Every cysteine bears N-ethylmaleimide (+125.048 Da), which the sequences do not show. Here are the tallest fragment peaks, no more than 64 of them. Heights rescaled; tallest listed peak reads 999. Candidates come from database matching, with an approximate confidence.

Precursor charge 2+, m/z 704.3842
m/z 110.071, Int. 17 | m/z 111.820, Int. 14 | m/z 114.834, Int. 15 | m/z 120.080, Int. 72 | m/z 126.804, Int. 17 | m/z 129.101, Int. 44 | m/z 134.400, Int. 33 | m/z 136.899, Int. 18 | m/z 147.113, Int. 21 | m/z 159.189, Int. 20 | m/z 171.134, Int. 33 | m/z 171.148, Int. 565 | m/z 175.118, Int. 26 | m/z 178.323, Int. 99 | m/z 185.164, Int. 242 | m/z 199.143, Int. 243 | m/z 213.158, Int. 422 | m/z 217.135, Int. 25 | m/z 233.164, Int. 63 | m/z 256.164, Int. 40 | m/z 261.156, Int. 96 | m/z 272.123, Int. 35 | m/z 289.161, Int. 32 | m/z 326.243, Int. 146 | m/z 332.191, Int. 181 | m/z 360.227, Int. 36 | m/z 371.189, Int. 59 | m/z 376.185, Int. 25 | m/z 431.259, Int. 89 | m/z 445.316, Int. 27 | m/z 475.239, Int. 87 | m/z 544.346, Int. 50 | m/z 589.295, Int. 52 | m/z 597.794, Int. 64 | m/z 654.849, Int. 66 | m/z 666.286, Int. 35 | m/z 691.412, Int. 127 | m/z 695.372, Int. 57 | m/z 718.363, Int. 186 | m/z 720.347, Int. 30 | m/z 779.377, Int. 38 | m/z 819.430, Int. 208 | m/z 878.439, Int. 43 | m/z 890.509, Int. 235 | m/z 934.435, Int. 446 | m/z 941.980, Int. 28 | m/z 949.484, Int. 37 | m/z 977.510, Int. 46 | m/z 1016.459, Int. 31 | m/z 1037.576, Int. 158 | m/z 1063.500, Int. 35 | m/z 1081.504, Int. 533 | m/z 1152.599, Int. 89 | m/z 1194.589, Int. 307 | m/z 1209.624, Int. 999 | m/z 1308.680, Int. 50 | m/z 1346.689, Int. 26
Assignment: VVGDFAQFLVANK
Confidence: very strong
Also possible: -
PTMs: none | Elemental formula: C66H102N16O18 | Precursor mass error: -1.4 ppm | Intensity explained: 50% | Bond coverage: 12 of 12 | Neutral mass: 1406.754 Da | Residues the ladder does not order: none
Interpreted peaks: 147.113 = y1, 261.156 = y2, 332.191 = y3, 431.259 = y4, 544.346 = y5, 691.412 = y6, 890.509 = y8, 1037.576 = y9, 1152.599 = y10, 1209.624 = y11, 1308.680 = y12, 654.849 = y12²⁺, 199.143 = b2, 256.164 = b3, 371.189 = b4, 589.295 = b6, 977.510 = b9, 129.101 = y1-H2O, 171.148 = a2, 695.372 = parent-H2O²⁺, 272.123 = internal VGD, 360.227 = internal FLV, 120.080 = Imm-F
Likely also present: VLLFDTGSVWNR [z=2] - 175.118 = y1, 213.158 = b2, 289.161 = y2, 326.243 = b3, 475.239 = y3, 718.363 = y6, 934.435 = y8, 1081.504 = y9, 1194.589 = y10

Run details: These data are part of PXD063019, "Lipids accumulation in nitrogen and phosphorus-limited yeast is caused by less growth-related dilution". Species listed for the study: Yarrowia lipolytica and Rhodotorula toruloides. Sample details: strain: IFO0880; material: cells; method: label-free data-dependent acquisition, Orbitrap Fusion Lumos. Digestion was done with trypsin. Peptide fragmentation: HCD.